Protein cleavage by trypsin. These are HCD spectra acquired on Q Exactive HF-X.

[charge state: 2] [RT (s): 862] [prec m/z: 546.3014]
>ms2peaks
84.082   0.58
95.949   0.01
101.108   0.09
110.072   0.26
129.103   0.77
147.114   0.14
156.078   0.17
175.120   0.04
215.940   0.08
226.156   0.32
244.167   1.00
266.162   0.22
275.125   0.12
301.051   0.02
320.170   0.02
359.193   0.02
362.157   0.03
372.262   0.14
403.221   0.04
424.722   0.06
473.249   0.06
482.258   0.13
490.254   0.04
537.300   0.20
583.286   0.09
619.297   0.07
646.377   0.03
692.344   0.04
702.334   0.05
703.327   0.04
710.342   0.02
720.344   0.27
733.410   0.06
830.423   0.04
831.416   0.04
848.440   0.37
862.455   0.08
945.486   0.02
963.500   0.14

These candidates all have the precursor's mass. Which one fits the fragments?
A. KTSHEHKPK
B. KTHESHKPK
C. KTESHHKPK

C fits best. Ion matches (b and y): 12 for A, 12 for B and 15 for C.

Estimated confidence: 99%
Peak assignments: imm(K-NH3) 84.082, a1+ 101.108, imm(H) 110.072, y1-H2O+ 129.103, y1+ 147.114, y2-H2O+ 226.156, y2+ 244.167, internal HK 266.162, internal HH 275.125, b3+ 359.193, internal SHH 362.157, y3+ 372.262, internal HHK 403.221, b7++ 424.722, b8++ 473.249, y8++ 482.258, internal SHHK 490.254, precursor-H2O++ 537.300, b5+ 583.286, y5+ 646.377, a6+ 692.344, b6-H2O+ 702.334, b6-NH3+ 703.327, b6+ 720.344, y6+ 733.410, b7-H2O+ 830.423, b7-NH3+ 831.416, b7+ 848.440, y7+ 862.455, b8+ 945.486, y8+ 963.500